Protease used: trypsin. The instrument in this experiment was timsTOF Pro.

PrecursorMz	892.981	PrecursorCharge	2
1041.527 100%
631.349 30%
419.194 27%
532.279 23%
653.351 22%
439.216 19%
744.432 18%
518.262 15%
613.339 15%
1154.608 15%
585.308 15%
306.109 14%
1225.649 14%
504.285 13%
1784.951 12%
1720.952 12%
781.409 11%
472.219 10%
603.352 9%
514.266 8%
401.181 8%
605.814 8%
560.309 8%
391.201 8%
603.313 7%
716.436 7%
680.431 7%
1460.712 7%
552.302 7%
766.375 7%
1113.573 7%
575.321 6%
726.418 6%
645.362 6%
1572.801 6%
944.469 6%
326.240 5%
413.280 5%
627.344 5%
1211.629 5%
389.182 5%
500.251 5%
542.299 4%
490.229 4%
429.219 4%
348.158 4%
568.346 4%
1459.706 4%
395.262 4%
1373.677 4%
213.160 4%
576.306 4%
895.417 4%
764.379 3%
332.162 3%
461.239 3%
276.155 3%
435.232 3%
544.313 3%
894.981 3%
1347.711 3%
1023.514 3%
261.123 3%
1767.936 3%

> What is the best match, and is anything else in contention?
LVLSM[Oxidation]ALPYQTIYEK
Certainty: 0.99
Lower-ranked matches: -

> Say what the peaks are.
276.16	y2
439.22	y3
552.30	y4
653.35	y5
781.41	y6
944.47	y7
1041.53	y8
1154.61	y9
1225.65	y10
1459.71	y12
1572.80	y13
213.16	b2
326.24	b3
413.28	b4
560.31	b5
631.35	b6
744.43	b7
764.38	y6-NH3
1023.51	y8-H2O
395.26	b4-H2O
542.30	b5-H2O
680.43	b7-CH4SO
726.42	b7-H2O
603.35	a6
716.44	a7
1784.95	precursor
261.12	internal PY
306.11	internal SM[Oxidation]A
332.16	internal M[Oxidation]AL
348.16	internal LSM[Oxidation]
389.18	internal PYQ
419.19	internal LSM[Oxidation]A
429.22	internal M[Oxidation]ALP
490.23	internal PYQT
603.31	internal PYQTI
766.38	internal PYQTIY

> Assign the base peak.
The peak at m/z 1041.527 is y8: the last 8 residues (PYQTIYEK), charge 1+.

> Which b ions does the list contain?
b2, b3, b4, b5, b6 and b7.

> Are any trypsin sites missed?
Zero missed sites.